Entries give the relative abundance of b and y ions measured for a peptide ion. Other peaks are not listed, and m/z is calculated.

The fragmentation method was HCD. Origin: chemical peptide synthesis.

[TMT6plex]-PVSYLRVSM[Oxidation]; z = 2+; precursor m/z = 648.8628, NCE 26
[
(166.053;66) (y_1)
(253.085;85) (y_2)
(352.154;19) (y_3)
(426.291;68) (b_2)
(473.290;66) (b_6^2+)
(513.323;39) (b_3)
(522.824;30) (b_7^2+)
(566.340;100) (b_8^2+)
(676.387;55) (b_4)
(784.402;40) (y_6)
(789.471;34) (b_5)
(871.434;80) (y_7)
(970.503;38) (y_8)
]

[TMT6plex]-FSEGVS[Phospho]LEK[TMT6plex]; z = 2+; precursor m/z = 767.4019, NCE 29
[
(376.276;100) (y_1)
(377.239;33) (b_1)
(464.271;18) (b_2)
(505.318;18) (y_2)
(593.313;27) (b_3)
(618.402;28) (y_3)
(650.335;15) (b_4)
(749.403;26) (b_5)
(785.401;3) (y_4)
(941.491;3) (y_6)
(1158.528;12) (b_8)
]

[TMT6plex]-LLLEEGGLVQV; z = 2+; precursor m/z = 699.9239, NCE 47
[
(118.086;11) (y_1)
(246.145;6) (y_2)
(343.254;82) (b_1)
(456.338;100) (b_2)
(569.422;65) (b_3)
(698.465;67) (b_4)
(827.508;27) (b_5)
(884.529;43) (b_6)
(941.551;68) (b_7)
(1054.635;3) (b_8)
]

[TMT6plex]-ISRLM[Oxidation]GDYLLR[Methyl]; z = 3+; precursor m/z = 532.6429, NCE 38
[
(189.135;100) (y_1)
(293.697;24) (b_3^2+)
(302.219;12) (y_2)
(343.254;17) (b_1)
(415.303;18) (y_3)
(423.757;2) (b_5^2+)
(430.286;10) (b_2)
(509.781;37) (b_7^2+)
(578.366;63) (y_4)
(591.313;26) (b_8^2+)
(627.337;4) (y_10^2+)
(647.855;28) (b_9^2+)
(693.393;15) (y_5)
(704.397;11) (b_10^2+)
(750.414;44) (y_6)
(897.450;3) (y_7)
]

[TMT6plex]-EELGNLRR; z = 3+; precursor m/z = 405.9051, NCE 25
[
(175.119;44) (y_1)
(222.656;6) (y_3^2+)
(279.677;4) (y_4^2+)
(308.188;6) (y_5^2+)
(331.220;18) (y_2)
(359.213;18) (b_1)
(364.730;79) (y_6^2+)
(429.251;14) (y_7^2+)
(444.304;19) (y_3)
(488.255;100) (b_2)
(521.298;40) (b_7^2+)
(558.347;2) (y_4)
(601.339;14) (b_3)
(615.369;3) (y_5)
(658.361;16) (b_4)
(772.404;13) (b_5)
(857.495;1) (y_7)
(885.488;4) (b_6)
]

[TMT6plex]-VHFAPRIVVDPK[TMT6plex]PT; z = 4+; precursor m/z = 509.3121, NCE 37
[
(217.118;66) (y_2)
(233.652;4) (b_2^2+)
(307.187;5) (b_3^2+)
(329.239;11) (b_1)
(342.705;3) (b_4^2+)
(383.908;3) (b_8^3+)
(455.273;2) (b_10^3+)
(466.298;16) (b_2)
(469.282;4) (b_6^2+)
(525.824;2) (b_7^2+)
(574.376;2) (y_3)
(575.358;8) (b_8^2+)
(606.710;100) (b_12^3+)
(613.366;2) (b_3)
(624.893;3) (b_9^2+)
(671.429;7) (y_4)
(675.919;6) (y_10^2+)
(682.406;51) (b_10^2+)
(684.403;3) (b_4)
(711.438;2) (y_11^2+)
(784.972;1) (y_12^2+)
]